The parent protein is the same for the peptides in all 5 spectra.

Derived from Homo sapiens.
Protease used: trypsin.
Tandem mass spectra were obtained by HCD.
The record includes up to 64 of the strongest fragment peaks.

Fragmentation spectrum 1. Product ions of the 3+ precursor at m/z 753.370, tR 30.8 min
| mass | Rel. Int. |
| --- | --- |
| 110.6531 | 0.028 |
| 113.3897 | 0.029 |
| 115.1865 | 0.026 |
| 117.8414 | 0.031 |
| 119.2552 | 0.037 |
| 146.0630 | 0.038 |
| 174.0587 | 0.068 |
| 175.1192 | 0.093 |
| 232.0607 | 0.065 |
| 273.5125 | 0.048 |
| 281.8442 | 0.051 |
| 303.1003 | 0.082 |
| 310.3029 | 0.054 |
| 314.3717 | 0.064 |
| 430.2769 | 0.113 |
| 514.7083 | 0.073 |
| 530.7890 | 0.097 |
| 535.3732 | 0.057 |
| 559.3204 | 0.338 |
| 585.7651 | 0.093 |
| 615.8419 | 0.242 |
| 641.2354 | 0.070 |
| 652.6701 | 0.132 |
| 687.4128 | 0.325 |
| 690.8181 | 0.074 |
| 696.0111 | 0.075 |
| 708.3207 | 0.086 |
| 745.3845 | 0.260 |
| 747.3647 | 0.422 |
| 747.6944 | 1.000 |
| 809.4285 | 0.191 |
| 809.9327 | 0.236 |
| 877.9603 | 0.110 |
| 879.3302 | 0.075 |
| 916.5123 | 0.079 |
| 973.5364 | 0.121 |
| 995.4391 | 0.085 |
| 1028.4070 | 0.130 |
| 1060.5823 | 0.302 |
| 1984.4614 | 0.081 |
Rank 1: [+42.0106]-MESNHKSGDGLSGTQKEAALR, 0.90
Peak labels: 747.6944 (prec-NH3³⁺) | 747.3647 (prec-H2O³⁺) | 559.3204 (y5) | 687.4128 (y6) | 1060.5823 (y10) | 745.3845 (y15²⁺) | 615.8419 (y12²⁺) | 809.9327 (y16²⁺ iso1) | 809.4285 (y16²⁺) | 652.6701 (y19³⁺) | 1028.4070 (b9) | 973.5364 (y9) | 430.2769 (y4) | 877.9603 (y17²⁺) | 530.7890 (y10²⁺) | 175.1192 (y1) | 303.1003 (b2) | 916.5123 (y8) | 514.7083 (b9²⁺) | 641.2354 (b5) | 174.0587 (b1) | 146.0630 (a1)

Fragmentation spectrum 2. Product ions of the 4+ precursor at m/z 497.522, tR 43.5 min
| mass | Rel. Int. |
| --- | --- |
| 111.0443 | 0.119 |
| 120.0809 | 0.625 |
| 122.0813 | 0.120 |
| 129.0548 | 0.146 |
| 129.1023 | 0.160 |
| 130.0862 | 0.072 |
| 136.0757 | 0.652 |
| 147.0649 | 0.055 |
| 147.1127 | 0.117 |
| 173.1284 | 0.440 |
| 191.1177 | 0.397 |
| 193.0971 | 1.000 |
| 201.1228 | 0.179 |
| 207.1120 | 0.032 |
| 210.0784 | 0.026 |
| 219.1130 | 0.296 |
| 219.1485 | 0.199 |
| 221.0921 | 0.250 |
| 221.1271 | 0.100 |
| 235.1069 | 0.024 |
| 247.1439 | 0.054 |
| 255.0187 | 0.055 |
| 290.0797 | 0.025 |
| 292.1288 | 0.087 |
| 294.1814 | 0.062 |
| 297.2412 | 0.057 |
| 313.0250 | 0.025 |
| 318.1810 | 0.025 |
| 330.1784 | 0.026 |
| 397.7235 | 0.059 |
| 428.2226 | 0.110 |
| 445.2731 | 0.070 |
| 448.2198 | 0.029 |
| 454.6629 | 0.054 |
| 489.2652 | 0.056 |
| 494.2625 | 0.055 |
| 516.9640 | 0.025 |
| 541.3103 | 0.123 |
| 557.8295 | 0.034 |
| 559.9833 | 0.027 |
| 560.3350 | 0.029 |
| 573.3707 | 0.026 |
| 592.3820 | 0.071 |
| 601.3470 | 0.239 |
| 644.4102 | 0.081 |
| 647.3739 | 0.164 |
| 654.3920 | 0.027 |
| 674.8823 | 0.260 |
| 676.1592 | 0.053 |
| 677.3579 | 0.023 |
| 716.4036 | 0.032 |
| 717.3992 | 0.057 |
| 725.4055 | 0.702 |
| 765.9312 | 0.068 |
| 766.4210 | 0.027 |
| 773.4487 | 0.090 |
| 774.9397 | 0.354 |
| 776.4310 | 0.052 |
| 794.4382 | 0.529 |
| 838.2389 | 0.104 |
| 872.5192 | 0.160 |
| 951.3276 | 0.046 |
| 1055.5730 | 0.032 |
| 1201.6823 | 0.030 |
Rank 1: GYAFVTFSNKVEAKNAIK, 0.99
Peak labels: 193.0971 (a2) | 725.4055 (y13²⁺) | 136.0757 (Imm-Y) | 120.0809 (Imm-F) | 173.1284 (VT-CO internal) | 191.1177 (AF-CO internal) | 774.9397 (y14²⁺) | 219.1130 (AF internal) | 674.8823 (y12²⁺) | 221.0921 (b2) | 601.3470 (y11²⁺) | 219.1485 (FV-CO internal) | 201.1228 (VT internal) | 129.1023 (y1-H2O) | 872.5192 (y8) | 147.1127 (y1) | 773.4487 (y7) | 292.1288 (b3) | 644.4102 (y6) | 130.0862 (y1-NH3) | 445.2731 (y4) | 765.9312 (y14-H2O²⁺) | 247.1439 (FV internal) | 557.8295 (y10²⁺) | 716.4036 (y13-H2O²⁺) | 207.1120 (YA-CO internal) | 1201.6823 (y11) | 766.4210 (y14-NH3²⁺) | 330.1784 (SNK internal) | 573.3707 (y5) | 318.1810 (AFV internal) | 516.9640 (y14³⁺) | 235.1069 (YA internal)

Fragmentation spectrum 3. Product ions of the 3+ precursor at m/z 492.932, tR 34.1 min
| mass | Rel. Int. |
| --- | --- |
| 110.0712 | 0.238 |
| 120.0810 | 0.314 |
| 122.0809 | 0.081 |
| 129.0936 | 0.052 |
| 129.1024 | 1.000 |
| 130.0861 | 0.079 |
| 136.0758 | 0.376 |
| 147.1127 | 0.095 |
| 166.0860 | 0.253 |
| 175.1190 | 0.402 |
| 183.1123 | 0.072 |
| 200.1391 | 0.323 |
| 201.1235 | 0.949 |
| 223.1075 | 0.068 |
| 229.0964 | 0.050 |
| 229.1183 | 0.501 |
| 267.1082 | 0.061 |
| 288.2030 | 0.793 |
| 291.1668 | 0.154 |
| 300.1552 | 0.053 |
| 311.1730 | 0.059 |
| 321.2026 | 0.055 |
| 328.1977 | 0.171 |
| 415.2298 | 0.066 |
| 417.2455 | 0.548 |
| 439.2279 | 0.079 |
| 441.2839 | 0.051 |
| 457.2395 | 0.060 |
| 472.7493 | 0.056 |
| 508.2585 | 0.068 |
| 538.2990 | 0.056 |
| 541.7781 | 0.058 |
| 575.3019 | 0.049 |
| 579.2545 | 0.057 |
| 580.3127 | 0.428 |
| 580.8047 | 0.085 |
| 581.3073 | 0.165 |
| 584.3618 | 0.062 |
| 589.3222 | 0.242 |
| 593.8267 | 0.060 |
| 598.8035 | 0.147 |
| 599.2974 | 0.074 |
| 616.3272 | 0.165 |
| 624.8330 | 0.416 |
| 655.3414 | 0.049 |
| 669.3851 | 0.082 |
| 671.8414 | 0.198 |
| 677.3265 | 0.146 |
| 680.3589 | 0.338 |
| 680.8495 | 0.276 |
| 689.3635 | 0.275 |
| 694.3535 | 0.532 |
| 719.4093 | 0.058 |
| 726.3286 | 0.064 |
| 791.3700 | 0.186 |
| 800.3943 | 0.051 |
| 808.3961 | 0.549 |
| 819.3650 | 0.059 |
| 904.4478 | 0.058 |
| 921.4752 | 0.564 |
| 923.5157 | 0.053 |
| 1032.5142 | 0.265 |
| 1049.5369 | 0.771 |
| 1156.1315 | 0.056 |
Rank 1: N[+0.9840]AIKQLNNYEIR, 0.90; alternatively N[+0.9840]IAKQLNNYEIR, 0.05
Two adjacent residues could be the other way round.
Peak labels for the leading candidate: 288.2030 (y2) | 1049.5369 (y8) | 921.4752 (y7) | 808.3961 (y6) | 417.2455 (y3) | 694.3535 (y5) | 580.3127 (y4) | 175.1190 (y1) | 136.0758 (Imm-Y) | 1032.5142 (y8-NH3) | 589.3222 (y9²⁺) | 791.3700 (y6-NH3) | 677.3265 (y5-NH3) | 580.8047 (y9-NH3²⁺) | 669.3851 (b6) | 904.4478 (y7-NH3) | 538.2990 (b5-H2O) | 300.1552 (b3) | 441.2839 (AIKQ internal)

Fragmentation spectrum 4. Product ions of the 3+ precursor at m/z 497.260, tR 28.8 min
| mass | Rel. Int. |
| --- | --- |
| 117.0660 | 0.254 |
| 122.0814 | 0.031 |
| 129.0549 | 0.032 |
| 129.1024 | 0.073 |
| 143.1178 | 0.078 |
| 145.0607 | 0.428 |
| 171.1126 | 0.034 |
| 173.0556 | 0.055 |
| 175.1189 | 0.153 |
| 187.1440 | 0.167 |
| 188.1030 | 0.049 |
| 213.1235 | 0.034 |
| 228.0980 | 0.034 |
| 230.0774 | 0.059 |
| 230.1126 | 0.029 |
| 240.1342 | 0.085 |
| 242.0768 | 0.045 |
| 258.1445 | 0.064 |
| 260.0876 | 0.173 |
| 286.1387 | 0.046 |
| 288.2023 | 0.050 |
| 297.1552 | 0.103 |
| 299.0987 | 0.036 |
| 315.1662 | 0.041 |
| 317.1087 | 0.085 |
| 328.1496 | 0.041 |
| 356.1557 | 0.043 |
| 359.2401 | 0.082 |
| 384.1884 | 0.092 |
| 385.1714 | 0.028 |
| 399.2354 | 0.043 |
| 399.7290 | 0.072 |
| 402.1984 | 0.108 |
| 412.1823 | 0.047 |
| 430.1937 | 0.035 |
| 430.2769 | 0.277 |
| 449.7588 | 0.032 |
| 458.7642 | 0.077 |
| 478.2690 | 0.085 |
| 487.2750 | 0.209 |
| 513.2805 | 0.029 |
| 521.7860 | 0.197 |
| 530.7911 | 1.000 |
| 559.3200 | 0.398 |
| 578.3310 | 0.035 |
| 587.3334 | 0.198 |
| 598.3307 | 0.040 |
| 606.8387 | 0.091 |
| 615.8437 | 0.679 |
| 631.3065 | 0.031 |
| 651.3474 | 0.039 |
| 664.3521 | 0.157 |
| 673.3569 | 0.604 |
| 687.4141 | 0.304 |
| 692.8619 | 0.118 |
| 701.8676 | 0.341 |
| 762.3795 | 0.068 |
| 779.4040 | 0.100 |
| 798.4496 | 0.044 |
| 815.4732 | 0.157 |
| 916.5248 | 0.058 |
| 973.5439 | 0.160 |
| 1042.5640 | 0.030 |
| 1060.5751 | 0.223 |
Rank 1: SGDGLSGTQKEAALR, 0.99
Peak labels: 530.7911 (y10²⁺) | 615.8437 (y12²⁺) | 673.3569 (y13²⁺) | 145.0607 (b2) | 559.3200 (y5) | 701.8676 (y14²⁺) | 687.4141 (y6) | 430.2769 (y4) | 117.0660 (a2) | 1060.5751 (y10) | 487.2750 (y9²⁺) | 587.3334 (y11²⁺) | 521.7860 (y10-H2O²⁺) | 260.0876 (b3) | 973.5439 (y9) | 815.4732 (y7) | 664.3521 (y13-H2O²⁺) | 175.1189 (y1) | 692.8619 (y14-H2O²⁺) | 402.1984 (a5) | 606.8387 (y12-H2O²⁺) | 317.1087 (b4) | 240.1342 (KE-H2O internal) | 478.2690 (y9-H2O²⁺) | 359.2401 (y3) | 143.1178 (GL-CO internal) | 458.7642 (y8²⁺) | 399.7290 (y7-NH3²⁺) | 258.1445 (KE internal) | 230.0774 (GDG internal) | 916.5248 (y8) | 173.0556 (GD internal) | 288.2023 (y2) | 412.1823 (b5-H2O) | 286.1387 (DGL internal) | 242.0768 (b3-H2O) | 798.4496 (y7-NH3) | 399.2354 (y7-H2O²⁺) | 315.1662 (GLSG internal) | 299.0987 (b4-H2O) | 430.1937 (b5) | 578.3310 (y11-H2O²⁺) | 171.1126 (GL internal) | 449.7588 (y8-H2O²⁺) | 1042.5640 (y10-H2O) | 230.1126 (TQ internal)

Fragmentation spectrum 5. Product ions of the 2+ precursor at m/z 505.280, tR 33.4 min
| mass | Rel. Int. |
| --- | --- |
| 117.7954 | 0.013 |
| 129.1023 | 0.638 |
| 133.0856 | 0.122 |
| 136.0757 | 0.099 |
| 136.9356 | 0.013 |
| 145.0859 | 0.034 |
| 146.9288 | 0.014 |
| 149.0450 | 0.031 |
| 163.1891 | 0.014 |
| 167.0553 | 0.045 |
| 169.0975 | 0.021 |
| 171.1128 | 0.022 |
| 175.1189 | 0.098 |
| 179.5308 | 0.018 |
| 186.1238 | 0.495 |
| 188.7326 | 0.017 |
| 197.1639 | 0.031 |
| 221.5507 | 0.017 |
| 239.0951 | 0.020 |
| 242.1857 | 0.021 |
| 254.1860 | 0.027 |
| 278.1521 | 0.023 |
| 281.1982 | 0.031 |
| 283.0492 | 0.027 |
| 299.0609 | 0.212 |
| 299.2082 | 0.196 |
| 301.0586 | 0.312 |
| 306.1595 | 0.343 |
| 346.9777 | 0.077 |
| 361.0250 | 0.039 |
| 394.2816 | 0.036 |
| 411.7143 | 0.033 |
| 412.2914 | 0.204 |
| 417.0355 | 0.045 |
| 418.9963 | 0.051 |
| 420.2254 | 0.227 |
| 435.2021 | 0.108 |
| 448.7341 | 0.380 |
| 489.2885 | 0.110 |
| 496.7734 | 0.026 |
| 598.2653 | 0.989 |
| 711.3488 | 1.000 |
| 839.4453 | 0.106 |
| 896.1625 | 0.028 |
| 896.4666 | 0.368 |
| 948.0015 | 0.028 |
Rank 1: IGKIYEMR, 0.99
Peak labels: 711.3488 (y5) | 598.2653 (y4) | 186.1238 (GK internal) | 448.7341 (y7²⁺) | 896.4666 (y7) | 306.1595 (y2) | 420.2254 (y6²⁺) | 412.2914 (b4) | 299.2082 (b3) | 435.2021 (y3) | 839.4453 (y6) | 136.0757 (Imm-Y) | 175.1189 (y1) | 394.2816 (b4-H2O) | 411.7143 (y6-NH3²⁺) | 281.1982 (b3-H2O) | 171.1128 (b2) | 242.1857 (KI internal)

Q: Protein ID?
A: APOBEC1 complementation factor (A1CF, Q9NQ94).

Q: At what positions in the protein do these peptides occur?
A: MESNHKSGDGLSGTQKEAALR (1-21), SGDGLSGTQKEAALR (7-21), IGKIYEMR (79-86), GYAFVTFSNKVEAKNAIK (97-114), NAIKQLNNYEIR (111-122).

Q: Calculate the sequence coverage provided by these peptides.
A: The sequence coverage is 55 of 594 residues, equal to 9%.